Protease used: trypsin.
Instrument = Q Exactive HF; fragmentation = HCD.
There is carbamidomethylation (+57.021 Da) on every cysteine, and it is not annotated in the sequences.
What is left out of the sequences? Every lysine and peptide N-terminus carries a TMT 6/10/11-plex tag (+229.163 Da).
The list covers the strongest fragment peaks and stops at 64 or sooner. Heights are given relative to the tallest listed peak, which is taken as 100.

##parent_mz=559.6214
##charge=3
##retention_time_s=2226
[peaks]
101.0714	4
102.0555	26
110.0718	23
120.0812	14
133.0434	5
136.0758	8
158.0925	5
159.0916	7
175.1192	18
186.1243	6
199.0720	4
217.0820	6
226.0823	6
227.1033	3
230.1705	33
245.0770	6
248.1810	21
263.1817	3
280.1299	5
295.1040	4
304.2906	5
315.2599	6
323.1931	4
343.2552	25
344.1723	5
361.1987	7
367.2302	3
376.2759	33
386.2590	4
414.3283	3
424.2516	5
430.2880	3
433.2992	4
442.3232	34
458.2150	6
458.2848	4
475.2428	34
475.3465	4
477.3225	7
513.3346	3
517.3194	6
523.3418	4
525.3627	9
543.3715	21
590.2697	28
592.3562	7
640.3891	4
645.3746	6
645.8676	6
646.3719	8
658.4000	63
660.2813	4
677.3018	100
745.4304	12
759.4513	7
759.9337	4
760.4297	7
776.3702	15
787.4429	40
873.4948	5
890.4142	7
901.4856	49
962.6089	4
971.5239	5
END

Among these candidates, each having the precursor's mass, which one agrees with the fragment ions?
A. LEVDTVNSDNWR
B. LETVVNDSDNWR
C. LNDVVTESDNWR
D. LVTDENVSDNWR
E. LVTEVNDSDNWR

Answer: D (LVTDENVSDNWR).

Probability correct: 0.99
What each peak is: y5 = 677.3018; b4 = 658.4000; b6 = 901.4856; b5 = 787.4429; y3 = 475.2428; b2 = 442.3232; whole tag = 230.1705; y4 = 590.2697; immonium E = 102.0555; b1 = 343.2552; b3 = 543.3715; y1 = 175.1192; y6 = 776.3702; b3-H2O = 525.3627; y2 = 361.1987; a5 = 759.4513; y7 = 890.4142; immonium W = 159.0916; int(DE) = 245.0770; int(TD) = 217.0820; y3-NH3 = 458.2150; a1 = 315.2599; a6 = 873.4948; y2-NH3 = 344.1723; y1-NH3 = 158.0925; b4-H2O = 640.3891; y5-NH3 = 660.2813; int(TD-H2O) = 199.0720; a2 = 414.3283